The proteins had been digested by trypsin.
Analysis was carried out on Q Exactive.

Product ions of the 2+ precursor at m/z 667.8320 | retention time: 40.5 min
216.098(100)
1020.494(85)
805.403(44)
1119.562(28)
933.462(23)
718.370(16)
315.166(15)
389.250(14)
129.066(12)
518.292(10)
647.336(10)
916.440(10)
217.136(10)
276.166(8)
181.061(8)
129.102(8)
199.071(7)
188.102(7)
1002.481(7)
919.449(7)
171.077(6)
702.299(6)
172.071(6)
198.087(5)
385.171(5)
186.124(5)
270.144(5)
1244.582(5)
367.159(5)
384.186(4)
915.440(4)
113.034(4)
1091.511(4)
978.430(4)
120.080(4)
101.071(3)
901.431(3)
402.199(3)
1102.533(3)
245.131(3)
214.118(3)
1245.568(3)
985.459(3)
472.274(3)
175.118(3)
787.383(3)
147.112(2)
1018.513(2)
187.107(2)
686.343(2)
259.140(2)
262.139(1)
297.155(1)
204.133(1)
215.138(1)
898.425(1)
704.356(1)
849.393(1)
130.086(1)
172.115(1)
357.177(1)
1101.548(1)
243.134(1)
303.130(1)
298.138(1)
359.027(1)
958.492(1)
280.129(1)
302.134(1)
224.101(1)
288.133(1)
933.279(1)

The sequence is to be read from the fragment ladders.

The precursor ion (m/z 667.8320, charge 2+) has a neutral mass of 1333.649 Da.

y series, C-terminal end first, starting from the mass of water plus a proton (19.018):
y2 276.166: +257.148 = maybe E + K, or R + T; order not shown
y3 389.250: +113.084 = L/I
y4 518.292: +129.042 = E
y5 647.336: +129.044 = E
y6 718.370: +71.034 = A
y7 805.403: +87.033 = S
y8 933.462: +128.059 = Q
y9 1020.494: +87.032 = S
y10 1119.562: +99.068 = V
From the final y ion to the full peptide (MH+): 215.09 = maybe N + T, or Q + S; order not shown

From a start of one proton (1.007), the b ions read from the N-terminal end:
b2 216.098: +215.091 = maybe N + T, or Q + S; order not shown
b3 315.166: +99.068 = V
b4 402.199: +87.033 = S

That gives <215.091>VSQSAEEL<257.148>; these steps do not settle the rest. L stands for leucine or isoleucine, which have the same mass.

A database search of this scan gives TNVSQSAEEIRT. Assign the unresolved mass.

215.091 Da is TN, whose residues add up to 215.091.
257.148 Da is RT, whose residues add up to 257.149.
Peptide mass: 1333.647 Da (calculated).

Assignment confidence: 0.99
Fragment ions:
* 101.071 = imm(Q)
* 186.124 = internal NV-CO
* 187.107 = internal VS
* 188.102 = a2
* 198.087 = b2-H2O
* 199.071 = b2-NH3
* 214.118 = internal NV
* 215.138 = internal EI-CO
* 216.098 = b2
* 243.134 = internal EI
* 259.140 = y2-NH3
* 276.166 = y2
* 297.155 = b3-H2O
* 298.138 = b3-NH3
* 303.130 = internal SQS
* 315.166 = b3
* 384.186 = b4-H2O
* 385.171 = b4-NH3
* 389.250 = y3
* 402.199 = b4
* 518.292 = y4
* 647.336 = y5
* 718.370 = y6
* 805.403 = y7
* 916.440 = y8-NH3
* 933.462 = y8
* 1002.481 = y9-H2O
* 1020.494 = y9
* 1101.548 = y10-H2O
* 1102.533 = y10-NH3
* 1119.562 = y10